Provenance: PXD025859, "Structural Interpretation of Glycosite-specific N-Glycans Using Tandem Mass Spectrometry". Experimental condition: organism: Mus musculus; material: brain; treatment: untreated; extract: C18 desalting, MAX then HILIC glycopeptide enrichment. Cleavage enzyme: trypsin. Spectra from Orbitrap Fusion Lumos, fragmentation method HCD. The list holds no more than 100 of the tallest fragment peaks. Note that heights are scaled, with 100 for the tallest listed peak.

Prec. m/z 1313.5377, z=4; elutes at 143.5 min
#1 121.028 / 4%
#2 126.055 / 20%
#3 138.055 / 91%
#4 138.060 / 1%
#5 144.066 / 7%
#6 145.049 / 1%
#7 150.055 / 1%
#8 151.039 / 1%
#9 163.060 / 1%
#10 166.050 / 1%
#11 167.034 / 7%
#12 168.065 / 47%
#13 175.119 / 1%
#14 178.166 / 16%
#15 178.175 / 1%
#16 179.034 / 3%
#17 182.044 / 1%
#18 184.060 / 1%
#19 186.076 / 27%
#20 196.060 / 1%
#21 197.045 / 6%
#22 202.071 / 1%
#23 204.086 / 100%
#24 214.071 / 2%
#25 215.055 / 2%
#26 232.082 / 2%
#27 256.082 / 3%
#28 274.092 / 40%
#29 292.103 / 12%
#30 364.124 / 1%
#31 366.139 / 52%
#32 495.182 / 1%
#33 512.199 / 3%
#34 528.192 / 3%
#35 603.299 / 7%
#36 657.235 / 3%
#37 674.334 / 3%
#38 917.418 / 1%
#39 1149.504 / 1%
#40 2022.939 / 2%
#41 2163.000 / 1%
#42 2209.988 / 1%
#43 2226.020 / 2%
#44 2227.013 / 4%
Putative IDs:
* AVISM(ox)LNETMNEAPEETK carrying about 3227 Da of N-glycan of unsettled composition, taking the precursor as the M+1 isotope peak - probable, 90%
Fragment matches: 204.09 (HexNAc), 138.06 (HexNAc fragment), 366.14 (HexHexNAc), 168.07 (HexNAc-2H2O), 274.09 (NeuAc-H2O), 186.08 (HexNAc-H2O), 292.10 (NeuAc), 144.07 (HexNAc fragment), 603.30 (y(5)), 2227.01 (Y1 iso1), 528.19 (Hex2HexNAc), 512.20 (HexHexNAcFuc), 674.33 (y(6)), 657.24 (HexHexNAcNeuAc), 2226.02 (Y1), 2022.94 (Y0), 917.42 (y(8)), 1149.50 (y(10))